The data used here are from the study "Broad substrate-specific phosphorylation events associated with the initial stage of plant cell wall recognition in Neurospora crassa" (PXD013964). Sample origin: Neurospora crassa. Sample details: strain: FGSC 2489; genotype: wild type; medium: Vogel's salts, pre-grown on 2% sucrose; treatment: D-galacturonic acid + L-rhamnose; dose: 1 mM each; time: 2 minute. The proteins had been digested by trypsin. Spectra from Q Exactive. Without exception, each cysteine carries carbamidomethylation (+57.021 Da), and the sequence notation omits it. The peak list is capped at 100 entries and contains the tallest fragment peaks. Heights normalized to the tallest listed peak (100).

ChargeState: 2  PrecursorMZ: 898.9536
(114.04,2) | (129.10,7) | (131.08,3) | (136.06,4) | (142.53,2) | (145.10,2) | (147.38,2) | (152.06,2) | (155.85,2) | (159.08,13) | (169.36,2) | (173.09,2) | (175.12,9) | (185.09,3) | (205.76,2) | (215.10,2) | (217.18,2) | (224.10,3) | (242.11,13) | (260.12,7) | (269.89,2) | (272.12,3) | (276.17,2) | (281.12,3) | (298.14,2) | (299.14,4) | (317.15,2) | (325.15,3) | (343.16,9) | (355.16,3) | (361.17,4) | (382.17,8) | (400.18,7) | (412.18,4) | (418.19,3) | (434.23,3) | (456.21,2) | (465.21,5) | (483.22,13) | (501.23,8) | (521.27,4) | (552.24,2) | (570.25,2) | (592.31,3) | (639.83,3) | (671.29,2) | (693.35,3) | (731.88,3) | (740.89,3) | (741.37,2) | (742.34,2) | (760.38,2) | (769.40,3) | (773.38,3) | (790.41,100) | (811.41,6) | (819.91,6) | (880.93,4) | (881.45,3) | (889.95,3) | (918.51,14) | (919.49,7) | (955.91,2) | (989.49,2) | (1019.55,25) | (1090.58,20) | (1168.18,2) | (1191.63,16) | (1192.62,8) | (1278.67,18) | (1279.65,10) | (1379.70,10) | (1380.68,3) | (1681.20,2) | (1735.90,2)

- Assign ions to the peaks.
    790.41 y8
  1019.55 y10
  1090.58 y11
  1278.67 y13
  1191.63 y12
  918.51 y9
  242.11 b3-H2O
  159.08 b2
  1379.70 y14
  175.12 y1
  501.23 b6-H2O
  260.12 b3
  400.18 b5-H2O
  819.91 y17++
  811.41 y17-NH3++
  299.14 b4-H2O
  521.27 y5
  361.17 internal-TGTT
  740.89 y15++
  693.35 y7
  131.08 a2
  639.83 y13++
  773.38 y8-NH3
  434.23 y4
  769.40 y16++
  592.31 y6
  418.19 b5
  889.95 p-H2O++
  731.88 y15-H2O++
  760.38 y16-H2O++
  317.15 b4
  989.49 b11-H2O
  145.10 internal-AT-CO
  173.09 internal-AT
  276.17 y2

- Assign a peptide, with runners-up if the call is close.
  SATGTTSTATKPTASSATR
Assignment confidence: 99%

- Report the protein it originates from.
  ELK domain-containing protein (NCU04826, Q7S6K9), residues 117 to 135.

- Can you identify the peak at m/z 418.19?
  m/z: 418.19 | Ion: b5 | Description: the first 5 residues (SATGT), charge 1+

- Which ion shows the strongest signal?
  The peak at m/z 790.41 belongs to y8, i.e. the last 8 residues (PTASSATR), charge 1+.